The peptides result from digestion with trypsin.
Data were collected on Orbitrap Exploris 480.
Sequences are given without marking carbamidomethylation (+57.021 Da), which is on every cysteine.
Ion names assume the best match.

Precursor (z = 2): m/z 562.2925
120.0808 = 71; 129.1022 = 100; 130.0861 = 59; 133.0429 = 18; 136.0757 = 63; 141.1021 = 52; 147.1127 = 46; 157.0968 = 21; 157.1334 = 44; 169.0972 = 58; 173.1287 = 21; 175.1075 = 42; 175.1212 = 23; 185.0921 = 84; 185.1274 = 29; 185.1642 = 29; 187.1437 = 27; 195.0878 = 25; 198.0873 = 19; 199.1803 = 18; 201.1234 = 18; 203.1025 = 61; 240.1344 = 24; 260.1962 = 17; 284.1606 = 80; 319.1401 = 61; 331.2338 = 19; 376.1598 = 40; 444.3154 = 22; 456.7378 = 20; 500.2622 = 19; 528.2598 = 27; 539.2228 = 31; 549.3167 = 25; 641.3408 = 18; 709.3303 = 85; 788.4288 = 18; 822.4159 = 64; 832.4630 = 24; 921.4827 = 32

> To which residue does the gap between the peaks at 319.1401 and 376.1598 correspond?
The spacing comes out at 57.0197. That corresponds to glycine (G), residue mass 57.0215.

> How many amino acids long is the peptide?
Peptide length = 10 residues.

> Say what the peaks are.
{"319.1401": "y2", "376.1598": "y3", "539.2228": "y4", "709.3303": "y6", "822.4159": "y7", "921.4827": "y8", "203.1025": "b2", "185.0921": "b2-H2O", "284.1606": "b3-H2O", "175.1075": "a2", "173.1287": "int(TV-CO)", "195.0878": "int(GH)", "201.1234": "int(TV)", "136.0757": "imm Y"}

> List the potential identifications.
TTVLGLYGHY
Conf.: almost certain

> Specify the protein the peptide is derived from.
Apolipoprotein A-II (apoa2, A0A8C4DAE6), residues 107 to 116.

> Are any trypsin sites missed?
None were missed.

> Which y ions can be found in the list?
y2, y3, y4, y6, y7 and y8.